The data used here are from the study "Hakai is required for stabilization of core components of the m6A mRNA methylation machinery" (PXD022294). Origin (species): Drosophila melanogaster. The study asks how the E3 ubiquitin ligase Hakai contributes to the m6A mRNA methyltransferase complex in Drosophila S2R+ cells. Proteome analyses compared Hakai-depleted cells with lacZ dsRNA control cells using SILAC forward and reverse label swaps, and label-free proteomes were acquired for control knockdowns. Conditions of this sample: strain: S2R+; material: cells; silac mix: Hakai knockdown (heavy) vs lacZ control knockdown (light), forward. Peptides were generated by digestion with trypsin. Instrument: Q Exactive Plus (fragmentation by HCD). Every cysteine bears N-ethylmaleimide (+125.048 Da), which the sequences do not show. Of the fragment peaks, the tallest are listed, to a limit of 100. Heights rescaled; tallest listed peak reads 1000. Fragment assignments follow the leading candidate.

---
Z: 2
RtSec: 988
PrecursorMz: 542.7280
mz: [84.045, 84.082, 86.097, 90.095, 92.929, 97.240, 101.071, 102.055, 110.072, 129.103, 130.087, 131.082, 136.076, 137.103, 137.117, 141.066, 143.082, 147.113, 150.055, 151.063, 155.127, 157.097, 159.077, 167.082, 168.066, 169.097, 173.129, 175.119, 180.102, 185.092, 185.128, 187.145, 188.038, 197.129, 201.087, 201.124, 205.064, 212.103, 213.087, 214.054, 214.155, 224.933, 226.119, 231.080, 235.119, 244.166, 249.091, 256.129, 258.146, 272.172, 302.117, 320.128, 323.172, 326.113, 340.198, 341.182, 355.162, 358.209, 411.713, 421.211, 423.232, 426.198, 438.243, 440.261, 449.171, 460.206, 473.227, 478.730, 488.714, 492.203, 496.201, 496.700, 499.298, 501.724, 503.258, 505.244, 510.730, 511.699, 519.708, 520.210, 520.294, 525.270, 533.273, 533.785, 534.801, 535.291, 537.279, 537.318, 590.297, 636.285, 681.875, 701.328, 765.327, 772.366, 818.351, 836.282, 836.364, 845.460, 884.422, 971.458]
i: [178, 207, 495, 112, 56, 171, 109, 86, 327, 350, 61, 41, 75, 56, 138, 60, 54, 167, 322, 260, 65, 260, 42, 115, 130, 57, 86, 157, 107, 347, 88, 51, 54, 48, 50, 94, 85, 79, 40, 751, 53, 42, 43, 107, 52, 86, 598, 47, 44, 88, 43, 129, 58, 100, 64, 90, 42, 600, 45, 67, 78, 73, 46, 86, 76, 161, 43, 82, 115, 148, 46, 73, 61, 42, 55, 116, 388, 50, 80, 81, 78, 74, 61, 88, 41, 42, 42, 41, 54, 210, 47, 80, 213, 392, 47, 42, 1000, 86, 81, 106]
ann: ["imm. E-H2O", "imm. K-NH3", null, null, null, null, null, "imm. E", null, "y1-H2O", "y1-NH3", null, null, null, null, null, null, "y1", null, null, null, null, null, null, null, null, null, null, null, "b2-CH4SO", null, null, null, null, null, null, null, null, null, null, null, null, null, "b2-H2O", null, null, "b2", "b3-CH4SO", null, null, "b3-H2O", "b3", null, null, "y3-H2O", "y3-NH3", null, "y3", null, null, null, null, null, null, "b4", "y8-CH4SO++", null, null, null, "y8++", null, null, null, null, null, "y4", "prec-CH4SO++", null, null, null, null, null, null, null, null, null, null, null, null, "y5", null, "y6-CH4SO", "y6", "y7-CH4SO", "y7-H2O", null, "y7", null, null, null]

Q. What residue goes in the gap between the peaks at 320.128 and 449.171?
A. That is a gap of 129.043, so it matches glutamate (E) (residue mass 129.043).

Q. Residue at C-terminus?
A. Lysine (K)

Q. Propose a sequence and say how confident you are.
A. TM[Oxidation]AEMM[Oxidation]PNK
Estimated probability: 95%

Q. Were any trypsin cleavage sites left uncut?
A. No, none.